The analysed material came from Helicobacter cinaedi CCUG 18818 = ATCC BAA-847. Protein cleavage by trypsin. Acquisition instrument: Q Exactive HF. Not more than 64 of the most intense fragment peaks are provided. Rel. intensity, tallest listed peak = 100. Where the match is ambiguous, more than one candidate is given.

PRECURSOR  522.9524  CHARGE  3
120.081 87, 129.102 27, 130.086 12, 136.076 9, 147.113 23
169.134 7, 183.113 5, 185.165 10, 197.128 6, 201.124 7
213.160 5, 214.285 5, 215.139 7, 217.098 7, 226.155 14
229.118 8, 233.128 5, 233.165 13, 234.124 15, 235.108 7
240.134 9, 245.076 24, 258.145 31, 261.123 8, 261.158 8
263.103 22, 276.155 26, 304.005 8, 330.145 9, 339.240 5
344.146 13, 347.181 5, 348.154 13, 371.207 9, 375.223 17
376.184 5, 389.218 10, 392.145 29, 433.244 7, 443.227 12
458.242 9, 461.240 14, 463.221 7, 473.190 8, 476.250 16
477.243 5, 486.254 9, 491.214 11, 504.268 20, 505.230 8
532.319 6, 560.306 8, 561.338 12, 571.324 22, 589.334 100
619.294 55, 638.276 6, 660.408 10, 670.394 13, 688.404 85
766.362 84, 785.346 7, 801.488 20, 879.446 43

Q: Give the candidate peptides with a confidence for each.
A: KPYSIVLFDEVEK [99%]

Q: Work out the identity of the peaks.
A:
m/z 147.11: y1 +K
m/z 276.16: y2 +E
m/z 375.22: y3 +V
m/z 504.27: y4 +E
m/z 619.29: y5 +D
m/z 766.36: y6 +F
m/z 879.45: y7 +L
m/z 226.16: b2 +KP
m/z 389.22: b3 +Y
m/z 476.25: b4 +S
m/z 589.33: b5 +I
m/z 688.40: b6 +V
m/z 801.49: b7 +L
m/z 129.10: y1-H2O
m/z 130.09: y1-NH3
m/z 258.15: y2-H2O
m/z 486.25: y4-H2O
m/z 371.21: b3-H2O
m/z 458.24: b4-H2O
m/z 571.32: b5-H2O
m/z 670.39: b6-H2O
m/z 561.34: a5
m/z 660.41: a6
m/z 183.11: internal SI-H2O
m/z 185.17: internal IV-CO
m/z 201.12: internal SI
m/z 213.16: internal IV
m/z 229.12: internal EV
m/z 233.13: internal PY-CO
m/z 233.17: internal LF-CO
m/z 235.11: internal FD-CO
m/z 245.08: internal DE
m/z 261.12: internal PY
m/z 261.16: internal LF
m/z 263.10: internal FD
m/z 330.15: internal PYS-H2O
m/z 344.15: internal DEV
m/z 348.15: internal PYS
m/z 376.18: internal LFD
m/z 392.15: internal FDE
m/z 461.24: internal PYSI
m/z 473.19: internal DEVE
m/z 491.21: internal FDEV
m/z 505.23: internal LFDE
m/z 560.31: internal PYSIV
m/z 120.08: immonium F
m/z 136.08: immonium Y

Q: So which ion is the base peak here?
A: The ion b5 gives the peak at m/z 589.334; it corresponds to the first 5 residues (KPYSI), charge 1+.